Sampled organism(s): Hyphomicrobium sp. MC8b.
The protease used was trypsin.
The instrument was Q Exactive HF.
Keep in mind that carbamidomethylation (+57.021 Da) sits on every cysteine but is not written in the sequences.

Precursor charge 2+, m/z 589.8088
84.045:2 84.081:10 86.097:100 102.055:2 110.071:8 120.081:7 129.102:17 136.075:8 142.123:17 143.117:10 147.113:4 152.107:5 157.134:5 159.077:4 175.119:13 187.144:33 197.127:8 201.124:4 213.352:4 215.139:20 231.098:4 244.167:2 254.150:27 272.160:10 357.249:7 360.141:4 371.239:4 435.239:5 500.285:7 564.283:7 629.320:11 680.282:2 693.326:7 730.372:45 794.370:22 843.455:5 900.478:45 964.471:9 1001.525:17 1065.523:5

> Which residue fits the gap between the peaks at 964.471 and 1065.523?
They sit 101.052 apart, and that matches threonine (T) (residue mass 101.048).

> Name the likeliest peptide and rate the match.
ITGITEEIM(ox)R 99%

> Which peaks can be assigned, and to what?
y1 at 175.119, y3 at 435.239, y4 at 564.283, y5 at 693.326, y6 at 794.370, y8 at 964.471, y9 at 1065.523, b2 at 215.139, b3 at 272.160, y3-CH4SO at 371.239, y4-CH4SO at 500.285, y5-CH4SO at 629.320, y6-CH4SO at 730.372, y7-CH4SO at 843.455, y8-CH4SO at 900.478, y9-CH4SO at 1001.525, b2-H2O at 197.127, b3-H2O at 254.150, a2 at 187.144, a3 at 244.167, internal-TG at 159.077, internal-TE at 231.098, internal-TEE at 360.141, imm(E-H2O) at 84.045, imm(L/I) at 86.097, imm(E) at 102.055

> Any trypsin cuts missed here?
No.